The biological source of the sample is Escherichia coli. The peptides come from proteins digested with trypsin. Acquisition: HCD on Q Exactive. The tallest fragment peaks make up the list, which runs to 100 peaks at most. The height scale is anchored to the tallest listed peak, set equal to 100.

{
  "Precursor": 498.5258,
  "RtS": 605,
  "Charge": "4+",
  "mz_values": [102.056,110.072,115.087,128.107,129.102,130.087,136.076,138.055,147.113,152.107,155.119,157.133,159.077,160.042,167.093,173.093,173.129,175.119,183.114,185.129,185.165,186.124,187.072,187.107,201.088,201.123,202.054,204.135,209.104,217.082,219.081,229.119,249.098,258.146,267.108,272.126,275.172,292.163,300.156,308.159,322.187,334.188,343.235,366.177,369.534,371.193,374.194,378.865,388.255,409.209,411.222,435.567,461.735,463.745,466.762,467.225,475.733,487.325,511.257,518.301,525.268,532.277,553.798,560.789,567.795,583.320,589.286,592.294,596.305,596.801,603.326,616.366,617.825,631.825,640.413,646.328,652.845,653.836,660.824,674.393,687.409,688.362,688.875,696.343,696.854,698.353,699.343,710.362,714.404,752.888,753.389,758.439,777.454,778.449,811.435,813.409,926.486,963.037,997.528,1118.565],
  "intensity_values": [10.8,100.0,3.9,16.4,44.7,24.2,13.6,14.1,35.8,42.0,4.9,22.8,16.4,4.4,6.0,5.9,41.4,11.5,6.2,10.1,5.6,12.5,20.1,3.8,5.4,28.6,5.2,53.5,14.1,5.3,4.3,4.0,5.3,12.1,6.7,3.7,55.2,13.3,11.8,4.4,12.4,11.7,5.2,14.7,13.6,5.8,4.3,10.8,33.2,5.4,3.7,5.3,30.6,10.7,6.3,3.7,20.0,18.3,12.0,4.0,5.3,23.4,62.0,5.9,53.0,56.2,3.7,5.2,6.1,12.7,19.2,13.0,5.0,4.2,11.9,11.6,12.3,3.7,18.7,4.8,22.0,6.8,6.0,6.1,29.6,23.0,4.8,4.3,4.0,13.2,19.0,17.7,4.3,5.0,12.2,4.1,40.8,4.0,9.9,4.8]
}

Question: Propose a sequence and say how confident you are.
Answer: LAHK(+68.03)GVHEGHVAAEVIAGK
Probability: 90%

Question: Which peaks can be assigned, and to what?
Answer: 147.113 is y1, 204.135 is y2, 275.172 is y3, 388.255 is y4, 487.325 is y5, 616.366 is y6, 687.409 is y7, 758.439 is y8, 185.129 is b2, 322.187 is b3, 518.301 is b4, 674.393 is b6, 997.528 is b9, 567.795 is b10²⁺, 378.865 is b10³⁺, 652.845 is b12²⁺, 435.567 is b12³⁺, 688.362 is b13²⁺, 752.888 is b14²⁺, 129.102 is y1-H2O, 130.087 is y1-NH3, 186.124 is y2-H2O, 187.107 is y2-NH3, 258.146 is y3-NH3, 157.133 is a2, 272.126 is internal AAE, 300.156 is internal AEV, 366.177 is internal VHE, 371.193 is internal VAAE, 102.056 is imm(E), 110.072 is imm(H), 753.389 is b14²⁺ isotope

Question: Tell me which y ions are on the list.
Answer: y1, y2, y3, y4, y5, y6, y7 and y8.

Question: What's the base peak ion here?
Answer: m/z 110.072 is assigned as imm(H), that is, the immonium ion of histidine.